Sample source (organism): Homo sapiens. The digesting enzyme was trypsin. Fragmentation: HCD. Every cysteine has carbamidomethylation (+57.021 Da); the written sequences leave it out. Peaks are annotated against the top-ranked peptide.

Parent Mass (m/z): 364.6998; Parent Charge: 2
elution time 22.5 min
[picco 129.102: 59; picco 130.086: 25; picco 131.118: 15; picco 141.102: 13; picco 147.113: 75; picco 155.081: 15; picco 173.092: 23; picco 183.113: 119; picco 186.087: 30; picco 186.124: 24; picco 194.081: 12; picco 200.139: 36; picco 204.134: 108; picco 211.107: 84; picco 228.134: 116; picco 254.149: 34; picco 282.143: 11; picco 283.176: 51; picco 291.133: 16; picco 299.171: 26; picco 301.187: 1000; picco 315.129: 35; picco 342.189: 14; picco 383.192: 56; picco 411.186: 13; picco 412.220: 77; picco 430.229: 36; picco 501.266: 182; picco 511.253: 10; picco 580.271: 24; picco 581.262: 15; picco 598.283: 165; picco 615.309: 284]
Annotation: y3 (301.187), y6 (615.309), y5 (501.266), y6-NH3 (598.283), b2 (228.134), y2 (204.134), b2-NH3 (211.107), y4-H2O (412.220), y1 (147.113), y1-H2O (129.102), y3-H2O (283.176), y4 (430.229), a2 (200.139), int. NAE (315.129), int. NA (186.087), b3 (299.171), y1-NH3 (130.086), y2-H2O (186.124), int. PG (155.081), b4-NH3 (411.186), b3-NH3 (282.143)
Best match: LNAEPGK [confident]
Mods: none
Chemical formula: C31H53N9O11
Precursor error: -1.9 ppm
Intensity explained: 88%
Bonds covered: 6 of 6
Protein: Chondroitin sulfate N-acetylgalactosaminyltransferase 2 (CSGALNACT2, Q8N6G5)
Residues: 382-388